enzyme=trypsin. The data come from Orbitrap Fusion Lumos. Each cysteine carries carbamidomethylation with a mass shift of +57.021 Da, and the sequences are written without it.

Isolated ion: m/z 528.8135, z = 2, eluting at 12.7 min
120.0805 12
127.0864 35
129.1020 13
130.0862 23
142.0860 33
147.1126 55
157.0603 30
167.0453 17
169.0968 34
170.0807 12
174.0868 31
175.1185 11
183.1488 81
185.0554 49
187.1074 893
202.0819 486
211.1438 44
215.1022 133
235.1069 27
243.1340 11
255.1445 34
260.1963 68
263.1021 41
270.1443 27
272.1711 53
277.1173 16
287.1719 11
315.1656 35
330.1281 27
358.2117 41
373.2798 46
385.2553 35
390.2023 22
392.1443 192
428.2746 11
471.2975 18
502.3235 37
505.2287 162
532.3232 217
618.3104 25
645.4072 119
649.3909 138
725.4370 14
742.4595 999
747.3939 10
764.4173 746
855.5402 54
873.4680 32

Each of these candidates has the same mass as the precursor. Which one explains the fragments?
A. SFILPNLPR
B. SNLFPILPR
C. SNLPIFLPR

Option C. Matched ions (b and y): 4 for A, 8 for B and 10 for C.

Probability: 99%
Ions assigned: 175.1185 y1 | 272.1711 y2 | 385.2553 y3 | 532.3232 y4 | 645.4072 y5 | 742.4595 y6 | 855.5402 y7 | 428.2746 y7++ | 202.0819 b2 | 315.1656 b3 | 255.1445 y2-NH3 | 725.4370 y6-NH3 | 185.0554 b2-NH3 | 174.0868 a2 | 287.1719 a3 | 183.1488 int LP-CO | 211.1438 int LP | 358.2117 int PIF | 471.2975 int LPIF | 120.0805 imm. F